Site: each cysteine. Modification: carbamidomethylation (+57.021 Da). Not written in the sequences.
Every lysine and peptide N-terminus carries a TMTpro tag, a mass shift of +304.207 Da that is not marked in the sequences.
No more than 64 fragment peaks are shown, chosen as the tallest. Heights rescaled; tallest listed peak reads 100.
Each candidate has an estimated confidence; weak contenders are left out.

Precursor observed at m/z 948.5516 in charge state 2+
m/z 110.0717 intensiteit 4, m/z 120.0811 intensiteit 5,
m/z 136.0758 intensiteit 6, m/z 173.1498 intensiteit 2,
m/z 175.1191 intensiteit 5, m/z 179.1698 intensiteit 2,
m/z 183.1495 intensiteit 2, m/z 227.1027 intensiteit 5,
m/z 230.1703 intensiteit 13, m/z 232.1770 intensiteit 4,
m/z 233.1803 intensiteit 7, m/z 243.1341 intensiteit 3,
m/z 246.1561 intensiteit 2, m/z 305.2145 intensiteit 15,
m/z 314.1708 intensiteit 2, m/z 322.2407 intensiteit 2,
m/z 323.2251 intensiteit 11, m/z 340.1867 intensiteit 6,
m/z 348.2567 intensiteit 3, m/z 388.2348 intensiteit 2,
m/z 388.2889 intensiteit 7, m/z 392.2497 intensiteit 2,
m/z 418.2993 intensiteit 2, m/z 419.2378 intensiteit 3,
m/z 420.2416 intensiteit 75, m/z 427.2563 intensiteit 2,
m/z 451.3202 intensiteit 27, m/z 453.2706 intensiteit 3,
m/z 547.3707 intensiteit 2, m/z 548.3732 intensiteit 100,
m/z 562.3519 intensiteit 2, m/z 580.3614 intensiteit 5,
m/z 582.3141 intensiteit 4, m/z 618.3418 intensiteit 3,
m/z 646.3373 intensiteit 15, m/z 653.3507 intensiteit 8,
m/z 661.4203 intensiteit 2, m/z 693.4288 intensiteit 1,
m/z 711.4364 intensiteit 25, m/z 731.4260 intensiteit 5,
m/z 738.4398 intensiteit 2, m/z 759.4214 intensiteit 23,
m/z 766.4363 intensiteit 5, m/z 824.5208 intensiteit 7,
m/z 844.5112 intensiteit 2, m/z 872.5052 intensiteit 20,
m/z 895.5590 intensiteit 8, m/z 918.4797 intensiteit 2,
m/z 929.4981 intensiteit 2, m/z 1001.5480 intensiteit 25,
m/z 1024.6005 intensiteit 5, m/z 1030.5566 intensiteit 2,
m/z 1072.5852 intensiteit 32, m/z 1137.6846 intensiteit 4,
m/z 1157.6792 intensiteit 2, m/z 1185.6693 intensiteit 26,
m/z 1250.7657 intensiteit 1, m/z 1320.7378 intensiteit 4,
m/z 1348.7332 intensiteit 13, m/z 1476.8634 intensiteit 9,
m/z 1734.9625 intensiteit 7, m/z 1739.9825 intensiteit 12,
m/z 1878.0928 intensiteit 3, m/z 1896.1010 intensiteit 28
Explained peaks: 451.3202 y1, 548.3732 y2, 711.4364 y3, 824.5208 y4, 895.5590 y5, 1024.6005 y6, 1137.6846 y7, 1250.7657 y8, 1476.8634 y10, 420.2416 b1, 646.3373 b3, 759.4214 b4, 872.5052 b5, 1001.5480 b6, 1072.5852 b7, 1185.6693 b8, 1348.7332 b9, 693.4288 y3-H2O, 392.2497 a1, 618.3418 a3, 731.4260 a4, 844.5112 a5, 1157.6792 a8, 1320.7378 a9, 1896.1010 p, 227.1027 internal PE, 243.1341 internal EL, 314.1708 internal LEA, 340.1867 internal PEL, 427.2563 internal LLEA, 453.2706 internal PELL, 582.3141 internal PELLE, 653.3507 internal PELLEA, 136.0758 immonium Y, 305.2145 cleaved tag
Assignment: DPELLEALYPK
Probability correct: 0.99
Competing matches: -
Mods: only the fixed ones; Source protein: Myozenin-2 (MYOZ2, A0A9F2R268); Position in protein: 159-169; Protein's organism: Python bivittatus; Cleavage: one end was not made by the enzyme; Residues whose order the peaks leave open: P2-E3

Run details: Species: Python bivittatus. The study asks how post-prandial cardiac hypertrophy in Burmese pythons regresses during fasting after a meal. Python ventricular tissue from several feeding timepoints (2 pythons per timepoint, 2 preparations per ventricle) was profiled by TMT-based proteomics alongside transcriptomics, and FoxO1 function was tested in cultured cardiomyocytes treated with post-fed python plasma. Experimental condition: material: heart ventricle tissue; mixed: pooled feeding timepoints (TMT multiplex). For digestion, trypsin was used. The instrument used was Q Exactive HF-X. Fragments with a clear isotope pattern were recalculated as singly charged ions.